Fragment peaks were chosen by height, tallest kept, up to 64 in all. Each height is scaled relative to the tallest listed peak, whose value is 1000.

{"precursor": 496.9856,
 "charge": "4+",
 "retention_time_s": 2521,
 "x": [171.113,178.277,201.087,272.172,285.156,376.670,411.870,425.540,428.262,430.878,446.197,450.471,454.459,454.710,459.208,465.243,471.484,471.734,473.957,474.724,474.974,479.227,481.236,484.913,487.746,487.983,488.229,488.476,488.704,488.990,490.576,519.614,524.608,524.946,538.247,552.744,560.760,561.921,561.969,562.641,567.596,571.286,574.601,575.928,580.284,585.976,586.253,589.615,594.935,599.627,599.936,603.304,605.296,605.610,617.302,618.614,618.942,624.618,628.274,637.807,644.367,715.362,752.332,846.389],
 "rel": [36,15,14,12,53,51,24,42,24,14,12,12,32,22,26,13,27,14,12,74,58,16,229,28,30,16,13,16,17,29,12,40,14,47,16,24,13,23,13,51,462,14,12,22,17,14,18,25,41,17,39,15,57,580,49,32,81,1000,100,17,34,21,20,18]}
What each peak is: 624.618 = y17+++, 605.610 = y16+++, 567.596 = y15+++, 285.156 = b3, 376.670 = y7++, 617.302 = b11++, 171.113 = b2, 454.459 = y16++++, 459.208 = y12+++, 589.615 = b16+++, 411.870 = b11+++, 552.744 = y10++, 454.710 = y16++++ 13C, 752.332 = y7, 430.878 = b12+++, 201.087 = y2-H2O
Top hit: IGNPLDRDTNHGPQNHEA
Estimated confidence: 90%
Mods: none | Theoretical neutral mass: 1983.9147 Da | Precursor mass error: -0.7 ppm | Protein match: Cytosolic 10-formyltetrahydrofolate dehydrogenase (Aldh1l1, Q8R0Y6) | Location: 736-753 | Organism: Mus musculus | Measured neutral mass: 1983.913 Da

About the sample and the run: Organism of origin: Mus musculus. Sample details: material: hippocampal synaptosomes; treatment: DSSO cross-linking. For digestion, trypsin was used. Setup: LTQ Orbitrap, CID.